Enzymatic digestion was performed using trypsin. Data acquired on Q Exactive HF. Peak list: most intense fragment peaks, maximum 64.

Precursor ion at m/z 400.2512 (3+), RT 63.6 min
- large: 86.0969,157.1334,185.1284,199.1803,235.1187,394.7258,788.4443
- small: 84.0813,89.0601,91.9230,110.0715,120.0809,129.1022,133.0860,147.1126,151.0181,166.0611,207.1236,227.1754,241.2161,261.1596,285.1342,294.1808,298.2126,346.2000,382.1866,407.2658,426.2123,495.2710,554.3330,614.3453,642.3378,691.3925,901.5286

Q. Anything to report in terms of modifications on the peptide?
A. Nope.

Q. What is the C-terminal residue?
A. That is lysine (K).

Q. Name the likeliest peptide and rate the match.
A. LALIPHFLFK 99%

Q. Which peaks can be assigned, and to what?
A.
86.0969: imm. L/I
157.1334: a(2)
185.1284: b(2)
788.4443: y(6)
235.1187: internal-PH
199.1803: internal-LI-CO
394.7258: y(6)++
554.3330: y(4)
120.0809: imm. F
147.1126: y(1)
495.2710: internal-IPHF
129.1022: y(1)-H2O
84.0813: imm. K-NH3
346.2000: y(5)++
110.0715: imm. H
382.1866: internal-PHF
642.3378: internal-PHFLF
294.1808: y(2)
691.3925: y(5)
285.1342: internal-HF
207.1236: internal-PH-CO
227.1754: internal-LI
298.2126: b(3)
261.1596: internal-FL
901.5286: y(7)
407.2658: y(3)

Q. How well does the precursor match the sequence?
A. Using the theoretical m/z of 400.2497, one obtains an error of +3.6 ppm.

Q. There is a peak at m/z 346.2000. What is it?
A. m/z 346.2000: y(5)++, the last 5 residues (HFLFK), charge 2+.

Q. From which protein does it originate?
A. Lipase (LOC108634714, A0A452DKW6), residues 213 to 222; number of other genes with the same peptide: 4.

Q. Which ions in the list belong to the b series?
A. b2 and b3.